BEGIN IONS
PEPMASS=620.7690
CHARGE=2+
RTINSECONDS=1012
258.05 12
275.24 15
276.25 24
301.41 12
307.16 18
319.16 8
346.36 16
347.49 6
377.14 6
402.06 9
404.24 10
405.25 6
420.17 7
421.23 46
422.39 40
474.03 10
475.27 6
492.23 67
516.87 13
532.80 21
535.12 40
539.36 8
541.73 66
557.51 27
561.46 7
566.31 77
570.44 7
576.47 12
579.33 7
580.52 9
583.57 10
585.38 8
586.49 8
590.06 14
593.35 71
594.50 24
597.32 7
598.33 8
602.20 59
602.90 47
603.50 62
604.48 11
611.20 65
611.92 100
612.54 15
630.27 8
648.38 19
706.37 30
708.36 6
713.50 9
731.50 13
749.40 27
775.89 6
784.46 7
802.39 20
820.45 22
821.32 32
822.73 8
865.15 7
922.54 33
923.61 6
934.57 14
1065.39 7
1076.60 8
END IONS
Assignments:
y2 +C[+57.0215]K: 307.16
y3 +N: 421.23
y4 +A: 492.23
y5 +T: 593.35
y6 +L: 706.37
y7 +D: 821.32
y8 +T: 922.54
y9++ +C[+57.0215]: 541.73
y10++ +G: 570.44
b3 +TGC[+57.0215]: 319.16
b4 +T: 420.17
b5 +D: 535.12
b6 +L: 648.38
b7 +T: 749.40
b8 +A: 820.45
b9 +N: 934.57
y3-NH3: 404.24
y9-NH3: 1065.39
y10-H2O++: 561.46
b6-H2O: 630.27
b8-H2O: 802.39
prec-H2O++: 611.92
y5 iso1: 594.50
y8 iso1: 923.61
Peptide call: TGC[+57.0215]TDLTANC[+57.0215]K, probability 0.99
Mods: carbamidomethylation on C3 and carbamidomethylation on C10 | Molecular formula: C47H81N15O20S2 | Calculated mass: 1239.5224 Da | Precursor mass error: +0.9 ppm | Matched intensity: 49% | Cleavages seen: 9 of 10 | Termini: one end was not made by the enzyme | Order not shown by the fragments: C10-K11

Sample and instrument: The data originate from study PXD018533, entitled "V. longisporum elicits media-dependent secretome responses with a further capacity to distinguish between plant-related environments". The sample was sourced from Verticillium longisporum. enzyme=trypsin. Instrument = LTQ Orbitrap Velos; fragmentation = CID. Fragment m/z values are accurate only to about 0.5.